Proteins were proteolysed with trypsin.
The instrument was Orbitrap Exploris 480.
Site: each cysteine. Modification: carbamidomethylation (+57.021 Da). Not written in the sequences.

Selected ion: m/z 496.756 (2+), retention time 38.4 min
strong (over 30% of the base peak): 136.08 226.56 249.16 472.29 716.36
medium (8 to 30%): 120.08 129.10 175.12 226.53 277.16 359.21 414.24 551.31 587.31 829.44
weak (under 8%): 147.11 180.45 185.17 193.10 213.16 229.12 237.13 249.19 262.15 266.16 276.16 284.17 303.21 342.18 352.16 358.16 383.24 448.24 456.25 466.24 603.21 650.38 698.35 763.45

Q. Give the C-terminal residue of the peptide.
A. That is arginine (R).

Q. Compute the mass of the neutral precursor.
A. Mass (neutral) 991.497 Da, computed as (m/z − 1.00728) × 2.

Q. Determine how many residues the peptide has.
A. It has 8 residues.

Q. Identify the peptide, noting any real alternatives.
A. YLEDLPSR
Est. probability: 99%

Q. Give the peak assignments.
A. y1 at 175.12 | y3 at 359.21 | y4 at 472.29 | y5 at 587.31 | y6 at 716.36 | y7 at 829.44 | b2 at 277.16 | y3-NH3 at 342.18 | y6-H2O at 698.35 | a2 at 249.16 | int(DL) at 229.12 | int(LED) at 358.16 | imm. Y at 136.08